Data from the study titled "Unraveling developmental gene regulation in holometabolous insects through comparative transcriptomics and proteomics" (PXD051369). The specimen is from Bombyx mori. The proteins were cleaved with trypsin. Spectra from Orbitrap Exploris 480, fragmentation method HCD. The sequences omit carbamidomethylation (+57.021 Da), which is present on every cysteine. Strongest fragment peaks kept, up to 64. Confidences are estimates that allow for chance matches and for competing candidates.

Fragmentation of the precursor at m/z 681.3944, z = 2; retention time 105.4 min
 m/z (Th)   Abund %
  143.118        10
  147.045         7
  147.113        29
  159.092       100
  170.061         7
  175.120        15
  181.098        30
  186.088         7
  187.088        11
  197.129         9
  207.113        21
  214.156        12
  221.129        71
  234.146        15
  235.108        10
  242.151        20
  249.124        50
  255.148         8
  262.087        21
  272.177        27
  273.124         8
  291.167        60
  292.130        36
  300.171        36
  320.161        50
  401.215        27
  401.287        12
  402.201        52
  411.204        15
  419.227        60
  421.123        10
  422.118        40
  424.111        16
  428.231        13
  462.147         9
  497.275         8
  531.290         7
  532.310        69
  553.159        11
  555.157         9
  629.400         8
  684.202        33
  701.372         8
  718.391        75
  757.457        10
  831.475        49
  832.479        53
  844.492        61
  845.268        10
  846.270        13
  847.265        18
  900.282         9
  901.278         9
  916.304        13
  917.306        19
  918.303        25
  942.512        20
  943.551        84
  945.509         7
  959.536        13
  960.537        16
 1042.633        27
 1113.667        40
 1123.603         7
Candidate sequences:
#1 TFAVVSQLDLIR (prob. 0.99)
Modifications: none; Formula: C62H104N16O18; Monoisotopic mass: 1360.7715 Da; Mass error: +2.1 ppm; Backbone bonds with an ion: 8 of 11; Residues the ladder does not order: T1-F2, L8-D9
Ions assigned:
y1	175.12
a2	221.13
b2	249.12
b3	320.16
b4-H2O	401.22
y3	401.29
b4	419.23
y5	629.40
y6	757.46
y7	844.49
y9	1042.63
y10	1113.67
Likely co-fragmented peptide: M(+15.99)NCMEYAYQLWLQGSK, 3+, precursor 679.97. Ions: y1 147.11, y2 234.15, b2 262.09, y3 291.17, b3 422.12, y5 532.31, b4 553.16, y6 718.39, y7 831.48, b6 845.27, b7 916.30, y8 959.54